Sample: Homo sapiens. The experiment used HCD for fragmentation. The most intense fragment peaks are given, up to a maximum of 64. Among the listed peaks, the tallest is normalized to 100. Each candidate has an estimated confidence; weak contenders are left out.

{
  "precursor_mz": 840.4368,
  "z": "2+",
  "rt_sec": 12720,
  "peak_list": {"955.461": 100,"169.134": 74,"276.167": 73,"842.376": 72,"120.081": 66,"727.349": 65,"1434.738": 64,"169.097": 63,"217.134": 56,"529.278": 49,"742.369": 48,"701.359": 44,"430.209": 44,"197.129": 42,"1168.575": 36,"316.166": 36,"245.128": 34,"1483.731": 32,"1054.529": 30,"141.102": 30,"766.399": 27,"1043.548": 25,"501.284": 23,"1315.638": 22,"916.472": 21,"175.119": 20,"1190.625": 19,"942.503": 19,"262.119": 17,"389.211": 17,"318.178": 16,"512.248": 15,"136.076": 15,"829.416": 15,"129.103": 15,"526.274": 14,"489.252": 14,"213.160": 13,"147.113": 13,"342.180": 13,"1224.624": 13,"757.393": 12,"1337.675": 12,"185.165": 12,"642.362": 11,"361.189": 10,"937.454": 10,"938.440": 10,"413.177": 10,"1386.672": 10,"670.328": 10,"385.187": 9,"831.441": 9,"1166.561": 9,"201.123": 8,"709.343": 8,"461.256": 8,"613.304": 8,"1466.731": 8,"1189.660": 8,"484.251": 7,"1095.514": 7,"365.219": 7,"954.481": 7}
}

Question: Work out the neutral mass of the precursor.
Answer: Using (m/z − 1.00728) × 2, the mass is 1678.859 Da.

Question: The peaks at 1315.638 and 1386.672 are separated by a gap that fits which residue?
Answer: The two peaks differ by 71.034; this matches alanine (A), residue mass 71.037.

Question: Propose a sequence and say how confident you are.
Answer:
* PVPAFNVIN[Deamidated]GGSHAGNK [high]

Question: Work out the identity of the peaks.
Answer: 147.113 y1 | 318.178 y3 | 389.211 y4 | 526.274 y5 | 613.304 y6 | 670.328 y7 | 727.349 y8 | 842.376 y9 | 955.461 y10 | 1054.529 y11 | 1168.575 y12 | 1315.638 y13 | 1386.672 y14 | 1483.731 y15 | 742.369 y15(2+) | 197.129 b2 | 365.219 b4 | 129.103 y1-18 | 709.343 y8-18 | 413.177 y9-17(2+) | 937.454 y10-18 | 938.440 y10-17 | 169.134 a2 | 141.102 PA-28 internal | 169.097 PA internal | 185.165 VI-28 internal | 213.160 VI internal | 262.119 FN internal | 316.166 PAF internal | 361.189 FNV internal | 430.209 PAFN internal | 529.278 PAFNV internal | 642.362 PAFNVI internal | 120.081 imm F

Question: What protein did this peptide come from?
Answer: Gamma-enolase (ENO2, P09104), residues 146 to 162; number of other genes with the same peptide: 2.

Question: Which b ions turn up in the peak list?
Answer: b2 and b4.

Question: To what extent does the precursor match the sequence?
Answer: Calc. m/z 840.4286, error +9.7 ppm.

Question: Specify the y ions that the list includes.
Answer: y1, y3, y4, y5, y6, y7, y8, y9, y10, y11, y12, y13, y14 and y15.